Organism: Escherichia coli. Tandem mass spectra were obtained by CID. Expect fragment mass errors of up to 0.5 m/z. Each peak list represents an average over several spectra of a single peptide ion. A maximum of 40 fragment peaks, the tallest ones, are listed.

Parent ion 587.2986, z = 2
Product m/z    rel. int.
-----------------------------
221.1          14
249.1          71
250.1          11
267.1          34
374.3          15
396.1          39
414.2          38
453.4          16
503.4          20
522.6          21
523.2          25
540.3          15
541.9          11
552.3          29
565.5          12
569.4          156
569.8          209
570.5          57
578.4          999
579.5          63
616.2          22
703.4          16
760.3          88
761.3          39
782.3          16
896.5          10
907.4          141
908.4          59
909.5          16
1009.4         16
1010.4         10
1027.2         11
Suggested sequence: EHFGSLENLK
Confidence: 0.99
Alternatives: none in contention
Modified residues: none
Formula: C52H80N14O17
Explained intensity: 66%
Protein match: Putative carbamoyltransferase YgeW (ygeW, Q46803)
Residues: 178-187
Protein's organism: Escherichia coli
Stretches of unproven order: E1-H2, G4-S5, L6-K10
What each peak is:
578.4 → p-H2O++
907.4 → y8
760.3 → y7
249.1 → b2-H2O
908.4 → y8 isotope
761.3 → y7 isotope
396.1 → b3-H2O
414.2 → b3
267.1 → b2
616.2 → y5